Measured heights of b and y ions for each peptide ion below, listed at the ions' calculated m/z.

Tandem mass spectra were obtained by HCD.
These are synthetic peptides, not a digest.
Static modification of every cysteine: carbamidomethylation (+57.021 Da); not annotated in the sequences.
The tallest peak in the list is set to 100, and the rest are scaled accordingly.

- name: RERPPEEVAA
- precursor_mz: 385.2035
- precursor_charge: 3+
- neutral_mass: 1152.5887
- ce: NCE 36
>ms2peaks
161.092 7 (y2)
270.156 1 (b4^2)
286.151 2 (b2)
318.682 2 (b5^2)
383.204 30 (b6^2)
434.730 6 (y8^2)
442.252 3 (b3)
447.725 100 (b7^2)
497.259 9 (b8^2)
532.778 2 (b9^2)
765.400 2 (b6)
894.443 3 (b7)
993.511 1 (b8)

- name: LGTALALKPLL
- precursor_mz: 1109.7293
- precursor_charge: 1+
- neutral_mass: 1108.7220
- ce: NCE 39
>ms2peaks
132.102 2 (y1)
171.113 15 (b2)
245.186 20 (y2)
272.160 61 (b3)
342.239 55 (y3)
343.198 100 (b4)
456.282 32 (b5)
470.334 26 (y4)
527.319 26 (b6)
583.418 2 (y5)
640.403 2 (b7)
865.551 7 (b9)

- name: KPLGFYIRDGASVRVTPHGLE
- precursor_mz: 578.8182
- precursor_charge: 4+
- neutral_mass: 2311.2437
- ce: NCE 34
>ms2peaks
148.060 93 (y1)
226.155 12 (b2)
261.145 22 (y2)
318.166 9 (y3)
339.239 3 (b3)
455.225 4 (y4)
520.960 2 (b14^3)
536.294 2 (y15^3)
543.329 2 (b5)
545.806 2 (b9^2)
547.801 1 (y10^2)
552.278 8 (y5)
553.982 2 (b15^3)
574.317 27 (b10^2)
587.665 23 (b16^3)
590.648 7 (y16^3)
609.835 1 (b11^2)
611.831 7 (y12^2)
620.016 7 (b17^3)
639.671 2 (y17^3)
653.351 5 (b12^2)
658.678 21 (y18^3)
665.702 13 (b18^3)
684.709 24 (b19^3)
696.373 31 (y19^3)
702.885 1 (b13^2)
706.392 2 (b6)
722.404 5 (b20^3)
728.724 100 (y20^3)
747.395 4 (y14^2)
752.394 3 (y7)
803.937 2 (y15^2)
885.468 6 (y16^2)
959.003 2 (y17^2)
987.513 15 (y18^2)
1044.055 7 (y19^2)

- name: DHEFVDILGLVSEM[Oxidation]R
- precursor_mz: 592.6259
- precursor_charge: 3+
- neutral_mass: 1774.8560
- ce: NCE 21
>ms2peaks
175.119 2 (y1)
319.152 14 (y5^2)
322.154 6 (y2)
372.153 1 (b6^2)
375.694 8 (y6^2)
404.205 13 (y7^2)
428.695 10 (b7^2)
451.197 18 (y3)
460.747 11 (y8^2)
485.237 16 (b8^2)
513.748 40 (b9^2)
538.229 100 (y4)
570.290 36 (b10^2)
619.824 20 (b11^2)
628.273 3 (b5)
637.297 76 (y5)
663.340 8 (b12^2)
743.299 18 (b6)
750.381 13 (y6)
807.403 60 (y7)
856.384 56 (b7)
920.487 4 (y8)
969.468 14 (b8)
1026.489 61 (b9)
1139.573 21 (b10)

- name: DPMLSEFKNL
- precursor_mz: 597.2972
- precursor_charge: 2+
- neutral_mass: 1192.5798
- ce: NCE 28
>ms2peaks
132.102 71 (y1)
213.087 45 (b2)
246.145 22 (y2)
344.127 100 (b3)
374.240 25 (y3)
457.212 39 (b4)
474.728 7 (b8^2)
521.308 23 (y4)
539.784 27 (y9^2)
544.244 12 (b5)
650.351 8 (y5)
673.286 6 (b6)
737.383 78 (y6)
820.355 12 (b7)
850.467 48 (y7)
948.450 19 (b8)
981.507 17 (y8)
1062.492 8 (b9)

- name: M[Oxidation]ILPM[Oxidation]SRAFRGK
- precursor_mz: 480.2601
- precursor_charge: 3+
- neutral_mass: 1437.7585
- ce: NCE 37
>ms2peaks
147.113 23 (y1)
204.134 6 (y2)
261.127 23 (b2)
360.235 3 (y3)
367.725 5 (y6^2)
374.211 14 (b3)
411.241 13 (y7^2)
484.758 12 (y8^2)
507.304 4 (y4)
533.285 100 (y9^2)
578.341 10 (y5)
589.827 44 (y10^2)
618.323 2 (b10^2)
646.369 13 (y11^2)

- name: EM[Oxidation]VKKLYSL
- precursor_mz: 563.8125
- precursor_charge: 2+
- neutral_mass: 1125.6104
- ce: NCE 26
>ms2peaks
132.102 19 (y1)
219.134 100 (y2)
277.085 47 (b2)
376.154 18 (b3)
382.197 22 (y3)
425.773 7 (y7^2)
454.749 19 (b7^2)
498.265 53 (b8^2)
499.291 31 (y8^2)
623.376 38 (y5)
745.428 28 (b6)
751.471 49 (y6)
850.540 71 (y7)
908.491 46 (b7)
995.523 8 (b8)

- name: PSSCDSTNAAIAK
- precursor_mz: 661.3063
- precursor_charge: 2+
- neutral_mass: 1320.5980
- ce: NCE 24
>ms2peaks
147.113 59 (y1)
185.092 85 (b2)
218.150 100 (y2)
432.155 25 (b4)
525.748 23 (y10^2)
547.182 48 (b5)
569.264 35 (y11^2)
612.780 24 (y12^2)
775.431 46 (y8)
890.458 68 (y9)
991.379 47 (b10)
1050.488 43 (y10)
1137.521 96 (y11)
1224.552 45 (y12)

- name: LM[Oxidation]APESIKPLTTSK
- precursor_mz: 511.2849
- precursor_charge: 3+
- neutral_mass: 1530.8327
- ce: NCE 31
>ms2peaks
147.113 16 (y1)
234.145 6 (y2)
261.127 26 (b2)
323.692 8 (y6^2)
332.164 7 (b3)
387.740 2 (y7^2)
436.240 4 (y4)
487.798 8 (y9^2)
492.265 4 (b9^2)
552.319 6 (y10^2)
600.845 51 (y11^2)
636.364 100 (y12^2)
646.377 43 (y6)
709.882 40 (y13^2)
758.375 5 (b7)
774.472 11 (y7)
887.556 3 (y8)
974.588 4 (y9)
1200.683 5 (y11)